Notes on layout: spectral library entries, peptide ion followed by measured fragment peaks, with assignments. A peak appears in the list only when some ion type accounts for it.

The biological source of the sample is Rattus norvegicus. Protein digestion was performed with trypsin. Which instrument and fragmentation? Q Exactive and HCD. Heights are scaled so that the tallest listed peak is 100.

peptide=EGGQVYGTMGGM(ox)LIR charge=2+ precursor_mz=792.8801
158.0927 8 y1-NH3
169.0614 16 b2-H2O
175.1191 39 y1
187.0712 13 b2
226.0822 10 b3-H2O
243.1086 67 GGQ internal
285.1572 8 GQV internal
288.2025 8 y2
342.1772 10 GGQV internal
354.1397 74 b4-H2O
372.1512 51 b4
443.2243 15 a5
453.2086 35 b5-H2O
471.2200 23 b5
662.3708 30 y6
830.4562 12 y8-CH4SO
887.4785 65 y9-CH4SO
894.4561 20 y8
933.4629 9 y9-H2O
951.4741 79 y9
1050.5365 99 y10-CH4SO
1096.5200 8 y10-H2O
1097.5157 10 y10-NH3
1114.5361 100 y10
1149.6024 20 y11-CH4SO
1213.5994 27 y11
Reliability: 90%
Competing matches: EGGQVYGTM(ox)GGMLIR | 5%